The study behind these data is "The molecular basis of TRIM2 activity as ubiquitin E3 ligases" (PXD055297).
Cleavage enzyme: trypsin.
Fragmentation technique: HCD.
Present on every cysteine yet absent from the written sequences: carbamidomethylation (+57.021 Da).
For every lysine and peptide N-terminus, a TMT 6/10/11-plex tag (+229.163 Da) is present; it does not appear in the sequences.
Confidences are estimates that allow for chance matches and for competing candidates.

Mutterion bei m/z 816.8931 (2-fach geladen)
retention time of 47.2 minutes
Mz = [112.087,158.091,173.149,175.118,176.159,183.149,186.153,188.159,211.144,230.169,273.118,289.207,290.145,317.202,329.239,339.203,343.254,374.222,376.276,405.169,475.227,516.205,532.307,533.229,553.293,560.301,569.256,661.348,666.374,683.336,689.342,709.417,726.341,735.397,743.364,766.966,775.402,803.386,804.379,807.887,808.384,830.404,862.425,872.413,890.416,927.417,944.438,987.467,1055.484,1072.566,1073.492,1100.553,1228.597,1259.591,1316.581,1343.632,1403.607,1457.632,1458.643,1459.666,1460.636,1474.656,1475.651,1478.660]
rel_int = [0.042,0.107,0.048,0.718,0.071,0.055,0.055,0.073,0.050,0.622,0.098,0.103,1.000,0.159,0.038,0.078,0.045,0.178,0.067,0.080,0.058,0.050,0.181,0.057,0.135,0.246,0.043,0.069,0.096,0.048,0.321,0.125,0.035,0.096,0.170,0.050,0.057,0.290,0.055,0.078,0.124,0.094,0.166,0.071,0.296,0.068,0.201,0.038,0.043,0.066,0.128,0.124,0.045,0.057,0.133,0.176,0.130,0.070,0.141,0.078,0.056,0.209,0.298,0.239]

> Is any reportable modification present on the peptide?
No reportable modification.

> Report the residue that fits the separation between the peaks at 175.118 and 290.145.
The residue matching the gap of 115.027 is aspartate (D), residue mass 115.027.

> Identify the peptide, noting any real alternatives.
SGWENSPLQDDR, 99%

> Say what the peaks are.
112.087: imm R-17 | 158.091: y1-17 | 175.118: y1 | 183.149: internal-PL-28 | 211.144: internal-PL | 230.169: tag ion | 273.118: y2-17 | 289.207: a1 | 290.145: y2 | 317.202: b1 | 339.203: internal-PLQ | 374.222: b2 | 405.169: y3 | 516.205: y4-17 | 532.307: a3 | 533.229: y4 | 560.301: b3 | 569.256: internal-PLQDD | 661.348: a4 | 689.342: b4 | 726.341: y6-17 | 743.364: y6 | 803.386: b5 | 807.887: p-18^2+ | 808.384: p-17^2+ | 830.404: y7 | 862.425: a6 | 872.413: b6-18 | 890.416: b6 | 927.417: y8-17 | 944.438: y8 | 987.467: b7 | 1100.553: b8 | 1316.581: y11 | 1343.632: b10